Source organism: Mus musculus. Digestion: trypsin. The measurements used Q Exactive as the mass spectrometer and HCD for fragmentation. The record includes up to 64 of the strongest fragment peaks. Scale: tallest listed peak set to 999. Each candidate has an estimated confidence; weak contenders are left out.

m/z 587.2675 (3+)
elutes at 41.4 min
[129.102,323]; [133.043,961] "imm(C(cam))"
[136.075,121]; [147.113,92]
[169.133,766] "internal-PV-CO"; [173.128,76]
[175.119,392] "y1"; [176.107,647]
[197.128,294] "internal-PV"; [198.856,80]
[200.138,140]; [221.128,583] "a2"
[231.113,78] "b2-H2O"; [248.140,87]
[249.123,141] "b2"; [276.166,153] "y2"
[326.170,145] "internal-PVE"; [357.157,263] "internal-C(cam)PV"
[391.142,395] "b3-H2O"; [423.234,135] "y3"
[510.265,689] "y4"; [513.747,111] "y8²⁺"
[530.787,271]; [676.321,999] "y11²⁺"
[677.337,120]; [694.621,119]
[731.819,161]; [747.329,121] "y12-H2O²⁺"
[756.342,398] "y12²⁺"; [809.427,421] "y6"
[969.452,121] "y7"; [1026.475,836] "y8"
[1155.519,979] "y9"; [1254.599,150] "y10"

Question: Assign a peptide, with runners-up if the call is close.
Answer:
#1 FTC(cam)PVEGC(cam)GK(gg)SFTR (prob. 0.99)

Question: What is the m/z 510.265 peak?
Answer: m/z 510.265 corresponds to y4, i.e. the last 4 residues (SFTR), charge 1+.